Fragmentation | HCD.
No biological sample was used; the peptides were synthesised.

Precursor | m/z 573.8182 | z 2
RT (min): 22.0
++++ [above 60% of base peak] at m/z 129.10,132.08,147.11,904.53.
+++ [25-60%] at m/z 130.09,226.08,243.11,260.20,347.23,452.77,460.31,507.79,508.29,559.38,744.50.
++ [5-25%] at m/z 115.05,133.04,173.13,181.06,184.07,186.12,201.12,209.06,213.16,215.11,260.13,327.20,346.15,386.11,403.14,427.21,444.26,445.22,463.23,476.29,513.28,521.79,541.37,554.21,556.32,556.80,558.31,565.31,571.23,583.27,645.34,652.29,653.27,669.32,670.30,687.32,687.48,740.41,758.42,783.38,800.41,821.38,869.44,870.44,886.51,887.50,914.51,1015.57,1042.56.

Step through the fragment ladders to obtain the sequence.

At charge 2+, a precursor m/z of 573.8182 gives a neutral mass of 1145.622 Da.

Reading from the C-terminal end, the y series starts at water plus a proton (19.018):
y1 147.11: +128.09 = K
y2 260.20: +113.09 = L/I
y3 347.23: +87.03 = S
y4 460.31: +113.08 = L/I
y5 559.38: +99.07 = V
y6 687.48: +128.10 = K
y7 744.50: +57.02 = G
y8 904.53: +160.03 = C(+57.02)
Going from the last y ion to the whole peptide (MH+): 242.10 = a mass that would fit N + Q

b ladder as read from the N-terminus, with a proton (1.007) as the base:
b2 243.11: +242.10 = a mass that would fit N + Q
b3 403.14: +160.03 = C(+57.02)
b ion 687.32: +284.18 = a mass that would fit K + R
b ion 800.41: +113.09 = L/I
Remainder from the last b ion to MH+ minus water: 328.21 = a gap, left open

Partial sequence: (242.10 Da)C[Carbamidomethyl]GKVLSLK. I and L are not distinguished.

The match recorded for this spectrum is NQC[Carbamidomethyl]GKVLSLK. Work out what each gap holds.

- NQ: calculated 242.102, observed 242.10
The peptide's calculated mass is 1145.623 Da.

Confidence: 0.99
Assignments:
ion	m/z
y1	147.11
y2	260.20
y3	347.23
y4	460.31
y5	559.38
y6	687.48
y7	744.50
y8	904.53
y8(2+)	452.77
b2	243.11
b3	403.14
b6	687.32
b7	800.41
y1-18	129.10
y1-17	130.09
y5-18	541.37
y8-17	887.50
y8-17(2+)	444.26
y9-17	1015.57
y9-18(2+)	507.79
y9-17(2+)	508.29
b2-17	226.08
b3-17	386.11
b5-17	571.23
b6-17	670.30
b7-17	783.38
a2	215.11
precursor-17(2+)	565.31
internal LS-28	173.13
internal GK	186.12
internal LS	201.12
internal VL	213.16
internal C[Carbamidomethyl]GK	346.15
internal C[Carbamidomethyl]GKV	445.22
imm C(cam)	133.04